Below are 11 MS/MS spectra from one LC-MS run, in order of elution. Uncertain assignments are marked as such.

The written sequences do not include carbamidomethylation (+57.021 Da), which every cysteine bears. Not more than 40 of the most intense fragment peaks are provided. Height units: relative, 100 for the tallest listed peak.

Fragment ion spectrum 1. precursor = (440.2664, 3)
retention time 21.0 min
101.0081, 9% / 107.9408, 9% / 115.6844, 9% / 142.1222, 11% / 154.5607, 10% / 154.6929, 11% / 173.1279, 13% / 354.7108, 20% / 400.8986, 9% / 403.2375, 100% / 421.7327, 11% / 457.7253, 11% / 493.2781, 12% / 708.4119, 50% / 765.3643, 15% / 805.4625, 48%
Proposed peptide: LTVVTPPVHTVR
Estimated probability: 60%
Other contenders: anything else 40%
What each peak is:
mz,ion
354.7108,y6++
403.2375,y7++
708.4119,y6+
805.4625,y7+

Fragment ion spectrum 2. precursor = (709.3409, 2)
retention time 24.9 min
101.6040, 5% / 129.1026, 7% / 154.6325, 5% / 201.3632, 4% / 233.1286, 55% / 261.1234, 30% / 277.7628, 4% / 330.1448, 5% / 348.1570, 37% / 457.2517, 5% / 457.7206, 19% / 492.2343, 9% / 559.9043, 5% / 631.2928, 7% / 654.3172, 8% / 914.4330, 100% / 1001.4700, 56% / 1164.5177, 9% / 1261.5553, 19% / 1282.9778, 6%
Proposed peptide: GVPYSPYYSTQR
Estimated probability: 90%
What each peak is:
mz,ion
129.1026,a2+
233.1286,internal-PY-CO
261.1234,internal-PY
457.7206,y7++
492.2343,y8-H2O++
631.2928,y10++
654.3172,y5+
914.4330,y7+
1001.4700,y8+
1164.5177,y9+

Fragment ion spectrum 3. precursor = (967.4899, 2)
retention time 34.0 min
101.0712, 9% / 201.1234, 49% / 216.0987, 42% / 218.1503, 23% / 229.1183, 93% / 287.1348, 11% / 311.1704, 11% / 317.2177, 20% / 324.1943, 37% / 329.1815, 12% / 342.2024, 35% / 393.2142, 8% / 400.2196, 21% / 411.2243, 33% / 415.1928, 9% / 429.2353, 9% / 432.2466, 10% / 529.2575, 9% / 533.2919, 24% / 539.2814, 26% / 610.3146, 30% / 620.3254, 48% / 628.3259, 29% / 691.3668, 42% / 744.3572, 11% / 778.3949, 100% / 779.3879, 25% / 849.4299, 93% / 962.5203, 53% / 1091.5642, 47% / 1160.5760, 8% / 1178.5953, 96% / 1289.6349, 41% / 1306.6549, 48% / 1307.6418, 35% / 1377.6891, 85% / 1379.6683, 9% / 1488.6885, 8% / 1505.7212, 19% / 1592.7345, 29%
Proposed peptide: EVLSQAQSELASASTDVAK
Estimated probability: 99%
What each peak is:
mz,ion
101.0712,immonium Q
201.1234,a2+
216.0987,internal-SQ
218.1503,y2+
229.1183,b2+
287.1348,internal-SQA
311.1704,internal-LSQ-H2O
317.2177,y3+
324.1943,b3-H2O+
329.1815,internal-LSQ
342.2024,b3+
400.2196,internal-LSQA
411.2243,b4-H2O+
415.1928,internal-SQAQ
429.2353,b4+
432.2466,y4+
533.2919,y5+
539.2814,b5-H2O+
610.3146,b6-H2O+
620.3254,y6+
628.3259,b6+
691.3668,y7+
744.3572,y15-H2O++
778.3949,y8+
849.4299,y9+
962.5203,y10+
1091.5642,y11+
1160.5760,y12-H2O+
1178.5953,y12+
1289.6349,y13-NH3+
1306.6549,y13+
1377.6891,y14+
1505.7212,y15+

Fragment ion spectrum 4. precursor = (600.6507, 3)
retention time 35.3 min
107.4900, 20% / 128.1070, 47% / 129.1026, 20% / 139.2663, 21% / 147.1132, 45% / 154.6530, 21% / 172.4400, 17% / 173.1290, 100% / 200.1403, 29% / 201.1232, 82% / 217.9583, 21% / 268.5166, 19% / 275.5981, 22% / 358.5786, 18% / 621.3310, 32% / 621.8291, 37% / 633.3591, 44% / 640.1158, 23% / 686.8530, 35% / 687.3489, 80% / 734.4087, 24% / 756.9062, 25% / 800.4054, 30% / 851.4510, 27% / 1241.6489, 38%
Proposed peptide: VTNLMAGEHLTPEFLK
Estimated probability: 90%
What each peak is:
mz,ion
129.1026,y1-H2O+
147.1132,y1+
173.1290,a2+
201.1232,b2+
621.3310,y11++
621.8291,y11++ 13C
633.3591,y5+
686.8530,y12++
687.3489,b7+
734.4087,y6+
800.4054,y14++
1241.6489,y11+

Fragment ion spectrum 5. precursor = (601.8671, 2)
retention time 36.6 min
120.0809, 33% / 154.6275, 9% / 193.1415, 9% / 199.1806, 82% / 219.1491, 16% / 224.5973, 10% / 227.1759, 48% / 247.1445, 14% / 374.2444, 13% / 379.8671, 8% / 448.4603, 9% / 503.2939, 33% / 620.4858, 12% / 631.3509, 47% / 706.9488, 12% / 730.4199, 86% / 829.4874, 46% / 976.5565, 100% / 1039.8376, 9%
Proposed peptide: no confident match

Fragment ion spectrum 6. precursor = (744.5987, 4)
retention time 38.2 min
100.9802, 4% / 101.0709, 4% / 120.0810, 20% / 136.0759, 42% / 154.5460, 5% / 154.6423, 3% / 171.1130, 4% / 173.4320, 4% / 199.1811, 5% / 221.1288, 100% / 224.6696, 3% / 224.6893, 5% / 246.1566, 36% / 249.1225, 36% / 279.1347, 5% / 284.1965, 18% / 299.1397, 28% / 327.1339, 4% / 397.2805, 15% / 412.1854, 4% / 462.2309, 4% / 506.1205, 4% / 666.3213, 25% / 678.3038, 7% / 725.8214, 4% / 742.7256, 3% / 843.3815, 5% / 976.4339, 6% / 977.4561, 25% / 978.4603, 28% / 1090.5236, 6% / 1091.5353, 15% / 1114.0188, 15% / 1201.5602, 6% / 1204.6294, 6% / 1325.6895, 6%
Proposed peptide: TFYYSSPTWENHHLLFTNAGFTDAR
Estimated probability: 90%
What each peak is:
mz,ion
120.0810,immonium F
136.0759,immonium Y
221.1288,a2+
246.1566,y2+
249.1225,b2+
299.1397,internal-YY-CO
327.1339,internal-YY
412.1854,b3+
462.2309,y4+
666.3213,y6+
1114.0188,y19++
1325.6895,y12+

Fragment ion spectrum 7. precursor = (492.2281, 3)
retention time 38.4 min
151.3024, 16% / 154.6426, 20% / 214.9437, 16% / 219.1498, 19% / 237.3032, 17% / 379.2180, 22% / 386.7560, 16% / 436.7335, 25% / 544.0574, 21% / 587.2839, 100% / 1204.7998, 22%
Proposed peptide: DWWDDIERPSR
Estimated probability: 90%
What each peak is:
mz,ion
379.2180,y6++
436.7335,y7++
587.2839,y9++

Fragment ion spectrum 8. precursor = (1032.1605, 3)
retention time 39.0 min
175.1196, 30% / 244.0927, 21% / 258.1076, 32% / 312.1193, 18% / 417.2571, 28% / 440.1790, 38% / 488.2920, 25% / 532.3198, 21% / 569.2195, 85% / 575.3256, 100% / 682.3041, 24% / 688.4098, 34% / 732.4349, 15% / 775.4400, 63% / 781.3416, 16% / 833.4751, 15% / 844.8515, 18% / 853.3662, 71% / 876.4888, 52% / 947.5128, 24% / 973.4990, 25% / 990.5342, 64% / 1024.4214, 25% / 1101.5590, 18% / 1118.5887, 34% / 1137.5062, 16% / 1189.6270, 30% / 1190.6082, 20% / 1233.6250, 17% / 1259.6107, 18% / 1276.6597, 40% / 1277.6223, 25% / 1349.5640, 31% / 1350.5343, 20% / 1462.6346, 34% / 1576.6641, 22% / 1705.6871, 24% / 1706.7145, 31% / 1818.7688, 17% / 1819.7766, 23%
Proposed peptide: no reliable match

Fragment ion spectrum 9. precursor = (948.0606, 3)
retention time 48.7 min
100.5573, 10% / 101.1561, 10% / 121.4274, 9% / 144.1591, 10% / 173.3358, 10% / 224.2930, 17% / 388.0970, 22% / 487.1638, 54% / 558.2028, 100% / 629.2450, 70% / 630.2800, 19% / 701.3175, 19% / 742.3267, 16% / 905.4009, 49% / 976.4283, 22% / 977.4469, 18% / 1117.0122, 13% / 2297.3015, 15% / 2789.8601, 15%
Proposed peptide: no reliable match

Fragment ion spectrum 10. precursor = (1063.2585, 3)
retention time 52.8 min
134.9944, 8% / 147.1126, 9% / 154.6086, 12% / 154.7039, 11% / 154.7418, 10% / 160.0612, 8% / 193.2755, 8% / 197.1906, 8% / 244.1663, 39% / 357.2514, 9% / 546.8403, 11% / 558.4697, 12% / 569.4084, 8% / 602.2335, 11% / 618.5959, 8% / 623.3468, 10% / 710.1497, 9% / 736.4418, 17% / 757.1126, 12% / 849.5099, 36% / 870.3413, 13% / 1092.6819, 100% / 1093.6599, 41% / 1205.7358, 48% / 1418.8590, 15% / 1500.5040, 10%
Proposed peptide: no peptide assigned

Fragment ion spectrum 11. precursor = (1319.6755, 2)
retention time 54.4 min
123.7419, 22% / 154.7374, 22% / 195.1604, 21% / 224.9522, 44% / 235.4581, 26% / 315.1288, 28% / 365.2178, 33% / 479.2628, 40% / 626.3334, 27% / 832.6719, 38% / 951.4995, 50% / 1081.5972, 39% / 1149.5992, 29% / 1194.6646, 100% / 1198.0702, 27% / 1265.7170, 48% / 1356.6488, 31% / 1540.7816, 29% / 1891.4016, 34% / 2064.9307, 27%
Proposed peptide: unknown

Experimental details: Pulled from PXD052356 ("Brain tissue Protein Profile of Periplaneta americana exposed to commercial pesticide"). Origin (species): Periplaneta americana. Conditions of this sample: material: brain tissue; treatment: commercial pesticide (Laxman Rekha). The proteins were cleaved with trypsin. Fragmentation was carried out by HCD, with Q Exactive as the instrument.